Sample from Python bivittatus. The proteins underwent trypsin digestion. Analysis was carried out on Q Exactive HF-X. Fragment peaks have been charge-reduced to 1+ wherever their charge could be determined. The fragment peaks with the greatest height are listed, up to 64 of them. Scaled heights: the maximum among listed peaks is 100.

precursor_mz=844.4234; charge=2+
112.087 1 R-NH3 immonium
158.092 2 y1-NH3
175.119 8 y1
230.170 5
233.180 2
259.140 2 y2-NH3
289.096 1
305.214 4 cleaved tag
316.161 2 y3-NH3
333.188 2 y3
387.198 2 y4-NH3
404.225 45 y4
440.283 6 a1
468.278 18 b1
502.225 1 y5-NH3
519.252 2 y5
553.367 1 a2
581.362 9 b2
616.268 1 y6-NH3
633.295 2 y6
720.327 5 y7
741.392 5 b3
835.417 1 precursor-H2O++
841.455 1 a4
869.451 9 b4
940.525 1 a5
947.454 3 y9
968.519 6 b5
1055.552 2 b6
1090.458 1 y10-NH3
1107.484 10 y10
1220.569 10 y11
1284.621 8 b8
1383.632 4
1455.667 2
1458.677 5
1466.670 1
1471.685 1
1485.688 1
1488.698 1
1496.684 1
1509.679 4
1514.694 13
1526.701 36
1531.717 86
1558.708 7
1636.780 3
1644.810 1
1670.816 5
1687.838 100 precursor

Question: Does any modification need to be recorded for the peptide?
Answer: Yes. Modification list: a TMTpro tag on the N-terminus and carbamidomethylation on C3.

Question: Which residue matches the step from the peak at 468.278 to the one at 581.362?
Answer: Between the peaks lies a gap of 113.084, matching leucine or isoleucine (L/I), for which the residue mass is 113.084.

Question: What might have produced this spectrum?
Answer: (tmtpro)-YIC(cam)QVSNDAGTR
Certainty: 99%

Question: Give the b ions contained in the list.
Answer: b1, b2, b3, b4, b5, b6 and b8.

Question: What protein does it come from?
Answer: Titin (TTN, A0A9F5I8Y1), residues 5232 to 5243.

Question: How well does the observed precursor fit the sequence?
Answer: The error is +0.1 ppm relative to the theoretical m/z of 844.4233.